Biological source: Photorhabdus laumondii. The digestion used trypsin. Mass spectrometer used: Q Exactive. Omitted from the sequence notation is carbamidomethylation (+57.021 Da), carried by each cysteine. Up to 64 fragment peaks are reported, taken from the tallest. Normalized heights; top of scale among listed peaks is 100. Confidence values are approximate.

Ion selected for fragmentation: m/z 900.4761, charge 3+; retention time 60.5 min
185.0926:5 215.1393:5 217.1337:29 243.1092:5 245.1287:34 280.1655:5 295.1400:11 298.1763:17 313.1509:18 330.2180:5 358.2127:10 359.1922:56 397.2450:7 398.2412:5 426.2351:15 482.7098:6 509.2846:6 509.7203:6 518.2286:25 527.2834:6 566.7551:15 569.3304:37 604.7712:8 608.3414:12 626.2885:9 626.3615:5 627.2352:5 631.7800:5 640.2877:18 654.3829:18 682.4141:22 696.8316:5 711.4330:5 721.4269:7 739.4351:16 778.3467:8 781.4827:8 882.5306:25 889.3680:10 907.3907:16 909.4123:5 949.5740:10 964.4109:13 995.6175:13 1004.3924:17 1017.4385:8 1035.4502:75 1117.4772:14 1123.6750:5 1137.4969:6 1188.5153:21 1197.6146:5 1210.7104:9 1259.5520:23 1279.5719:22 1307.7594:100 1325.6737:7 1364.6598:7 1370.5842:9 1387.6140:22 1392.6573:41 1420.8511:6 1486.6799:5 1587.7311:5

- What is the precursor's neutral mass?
  The m/z less the proton mass (1.00728), all multiplied by 3, is 2698.406 Da.

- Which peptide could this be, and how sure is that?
  APAHTGNEEQPFIPSQITVLPIPDK, 0.99

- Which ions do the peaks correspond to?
  y12 1307.7594
b10 1035.4502
y3 359.1922
b13 1392.6573
y5 569.3304
int. PF 245.1287
int. PF-CO 217.1337
y8 882.5306
b10 2+ 518.2286
b12 1279.5719
y6 682.4141
int. PSQ 313.1509
y12 2+ 654.3829
b12 2+ 640.2877
int. IPS 298.1763
b9 907.3907
b11 2+ 566.7551
int. IPSQ 426.2351
y9 995.6175
int. PSQ-H2O 295.1400
int. PFI 358.2127
y11 1210.7104
b8 778.3467
y7 781.4827
b10-H2O 1017.4385
a13 1364.6598
b10-NH3 2+ 509.7203
y13 1420.8511
int. PSQIT 527.2834
int. IT 215.1393
y10 1123.6750
int. PS 185.0926
b12-NH3 2+ 631.7800
int. IPS-H2O 280.1655
b13 2+ 696.8316

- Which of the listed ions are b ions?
  b8, b9, b10, b11, b12 and b13.

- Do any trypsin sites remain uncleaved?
  Missed cleavages: none.